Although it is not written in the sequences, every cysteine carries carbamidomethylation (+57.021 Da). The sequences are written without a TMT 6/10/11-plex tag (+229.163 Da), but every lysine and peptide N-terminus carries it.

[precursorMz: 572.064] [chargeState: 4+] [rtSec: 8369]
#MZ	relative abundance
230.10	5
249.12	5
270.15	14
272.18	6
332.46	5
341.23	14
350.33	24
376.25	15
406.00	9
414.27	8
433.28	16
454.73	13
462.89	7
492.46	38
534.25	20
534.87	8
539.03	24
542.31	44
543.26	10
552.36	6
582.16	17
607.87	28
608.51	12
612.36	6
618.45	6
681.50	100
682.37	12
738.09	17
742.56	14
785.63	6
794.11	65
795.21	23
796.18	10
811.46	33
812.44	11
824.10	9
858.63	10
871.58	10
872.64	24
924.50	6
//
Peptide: ALQPGDIFFPRDEHGK [secure]
Modifications: only the fixed ones | Formula: C99[13C]8H163N25[15N]2O28 | Calculated monoisotopic mass: 2284.2370 Da | Cleavages seen: 11 of 15 | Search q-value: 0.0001 | Protein: 3-alpha-hydroxysteroid dehydrogenase (Akr1c9, P23457) | Residues whose order the peaks leave open: A1-L2, G5-D6, P10-D12
Assigned peaks: y_9++ (681.50), b_12++ (794.11), b_3 (542.31), y_10+++ (492.46), b_6 (811.46), y_8++ (607.87), y_4++ (350.33), y_13++ (872.64), y_7++ (534.25), y_10++ (738.09), y_13+++ (582.16), y_2 (433.28), y_1 (376.25), y_9+++ (454.73), b_6 13C (812.44), b_13++ (858.63), b_3 13C (543.26), y_12++ (824.10), b_2 (414.27), b_7++ (462.89), y_3-H2O (552.36), b_14+++ (618.45), b_7 (924.50)

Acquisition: The sample material stems from Rattus norvegicus. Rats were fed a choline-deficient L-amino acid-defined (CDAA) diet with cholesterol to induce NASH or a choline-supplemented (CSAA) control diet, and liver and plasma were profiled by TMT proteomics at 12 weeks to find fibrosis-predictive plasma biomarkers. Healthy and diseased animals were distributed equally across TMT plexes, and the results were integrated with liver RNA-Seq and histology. Conditions of this sample: strain: Han Wistar (RjHan:WI); time: 12 weeks on diet; diet: CDAA and CSAA animals mixed in one TMT plex. Proteins were cut into peptides with trypsin. Mass spectrometer: Orbitrap Fusion Lumos. Fragmentation method: CID. Fragments were measured at unit resolution, so match them within 0.5 m/z.